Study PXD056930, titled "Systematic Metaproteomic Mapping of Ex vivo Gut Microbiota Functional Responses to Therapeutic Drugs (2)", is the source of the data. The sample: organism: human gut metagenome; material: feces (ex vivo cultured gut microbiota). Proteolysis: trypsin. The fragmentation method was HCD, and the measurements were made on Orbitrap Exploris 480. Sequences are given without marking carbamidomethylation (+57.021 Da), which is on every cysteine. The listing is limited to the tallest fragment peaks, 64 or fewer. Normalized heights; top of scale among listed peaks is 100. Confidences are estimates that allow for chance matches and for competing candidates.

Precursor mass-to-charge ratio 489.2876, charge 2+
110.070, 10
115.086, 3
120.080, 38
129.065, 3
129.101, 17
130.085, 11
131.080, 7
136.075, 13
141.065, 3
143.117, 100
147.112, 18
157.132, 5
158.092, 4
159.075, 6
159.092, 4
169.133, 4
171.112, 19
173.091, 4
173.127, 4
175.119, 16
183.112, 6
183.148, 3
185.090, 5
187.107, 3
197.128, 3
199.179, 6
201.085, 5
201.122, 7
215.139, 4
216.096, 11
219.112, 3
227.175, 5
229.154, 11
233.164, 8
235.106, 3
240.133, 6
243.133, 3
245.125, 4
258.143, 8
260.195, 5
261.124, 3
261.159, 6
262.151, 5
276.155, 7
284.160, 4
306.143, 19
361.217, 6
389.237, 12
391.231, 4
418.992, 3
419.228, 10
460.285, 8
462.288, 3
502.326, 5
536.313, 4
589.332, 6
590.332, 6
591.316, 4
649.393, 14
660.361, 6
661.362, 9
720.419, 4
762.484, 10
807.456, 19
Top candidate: GISAFIVE[+14.0157]K
Chance of being right: 0.55
Neutral mass: 976.561 Da
Fragment ions: a2 143.117, imm(F) 120.080, b2 171.112, int. SAF 306.143, y7 807.456, y1 147.112, y1-H2O 129.101, y5 649.393, y3 389.237, y1-NH3 130.085, int. ISAF 419.228, b3 258.143, int. FI-CO 233.164, int. SA-CO 131.080, int. IS 201.122, int. IS-H2O 183.112, b6 589.332, b3-H2O 240.133, int. SA 159.075, int. FI 261.159, y6 720.419, int. IS-CO 173.127, int. VE[+14.0157]-CO 215.139, int. VE[+14.0157] 243.133, int. SA-H2O 141.065, int. AF 219.112